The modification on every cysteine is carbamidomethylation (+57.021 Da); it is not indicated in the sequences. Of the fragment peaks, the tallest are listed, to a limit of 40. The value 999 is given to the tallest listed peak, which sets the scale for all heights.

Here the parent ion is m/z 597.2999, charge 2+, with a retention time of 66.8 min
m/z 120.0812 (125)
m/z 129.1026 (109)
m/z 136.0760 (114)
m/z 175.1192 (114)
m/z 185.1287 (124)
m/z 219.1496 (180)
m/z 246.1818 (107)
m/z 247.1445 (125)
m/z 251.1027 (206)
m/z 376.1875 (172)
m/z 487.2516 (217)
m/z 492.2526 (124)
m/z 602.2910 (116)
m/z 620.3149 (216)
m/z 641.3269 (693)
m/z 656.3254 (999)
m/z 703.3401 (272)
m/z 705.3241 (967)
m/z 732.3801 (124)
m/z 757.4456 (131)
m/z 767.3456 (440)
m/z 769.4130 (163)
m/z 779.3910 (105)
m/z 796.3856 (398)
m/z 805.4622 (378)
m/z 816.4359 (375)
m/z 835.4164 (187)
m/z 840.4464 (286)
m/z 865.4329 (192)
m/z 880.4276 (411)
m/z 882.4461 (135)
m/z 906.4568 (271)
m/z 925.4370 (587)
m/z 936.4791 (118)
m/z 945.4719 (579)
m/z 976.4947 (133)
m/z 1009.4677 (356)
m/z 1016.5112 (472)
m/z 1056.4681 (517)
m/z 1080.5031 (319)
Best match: LAELM(ox)QMDVK, probability 0.99
Calculated monoisotopic mass: 1192.5832 Da
Share of listed intensity explained: 29%
Backbone bonds with an ion: 7 of 9
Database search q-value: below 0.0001
Source protein: Calcium-binding protein TgpCaBP (TGRH88_074190, A0A7J6K452)
Protein positions: 67-76
Species: Toxoplasma gondii
Observed mass: 1192.585 Da
Fragment annotation: 246.1818: y2, 492.2526: y4, 620.3149: y5, 767.3456: y6, 880.4276: y7, 1009.4677: y8, 1080.5031: y9, 185.1287: b2, 129.1026: y1-H2O, 602.2910: y5-H2O, 945.4719: y8-CH4SO, 1016.5112: y9-CH4SO

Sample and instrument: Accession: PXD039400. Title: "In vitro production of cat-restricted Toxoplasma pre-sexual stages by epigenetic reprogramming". Organisms in this study: Homo sapiens and Toxoplasma gondii RH. Sample details: strain: RH AP2XII-1 mAID / AP2XI-2 mAID; material: infected human foreskin fibroblast cells; genotype: AP2XII-1 and AP2XI-2 conditional double knockdown (auxin-inducible degron); treatment: indole-3-acetic acid (AP2 depletion); time: 48 h; medium: DMEM with 10% fetal bovine serum. The proteins underwent trypsin digestion. Tandem mass spectra were obtained on Q Exactive HF.